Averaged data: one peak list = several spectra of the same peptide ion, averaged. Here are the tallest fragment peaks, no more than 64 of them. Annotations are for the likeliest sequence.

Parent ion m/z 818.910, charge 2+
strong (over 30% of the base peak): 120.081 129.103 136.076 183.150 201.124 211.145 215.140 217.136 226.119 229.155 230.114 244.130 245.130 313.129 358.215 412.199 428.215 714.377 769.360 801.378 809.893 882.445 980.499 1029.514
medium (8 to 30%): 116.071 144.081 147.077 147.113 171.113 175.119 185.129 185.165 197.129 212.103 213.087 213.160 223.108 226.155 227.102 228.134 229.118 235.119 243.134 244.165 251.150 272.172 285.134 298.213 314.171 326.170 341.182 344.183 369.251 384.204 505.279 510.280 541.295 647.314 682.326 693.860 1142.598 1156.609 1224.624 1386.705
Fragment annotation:
mz,ion
120.081,imm. F
136.076,imm. Y
175.119,y1
223.108,a2
272.172,y2
358.215,int. PFI
505.279,int. PFIF
510.280,y4
682.326,y6
693.860,y12++
769.360,y7
882.445,y8
1029.514,y9
1142.598,y10
Suggested sequence: SYPFIFLSGDTHPR (99%)
Modifications: none | Calculated mass: 1635.8045 Da | Source protein: UvrABC system protein C (uvrC, P0A8G0) | Residues: 101-114 | Protein's organism: Escherichia coli | Order not shown by the fragments: S1-Y2, P3-F4, G9-D10, T11-H12

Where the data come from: Organism(s): Escherichia coli. The peptide ions were fragmented by HCD.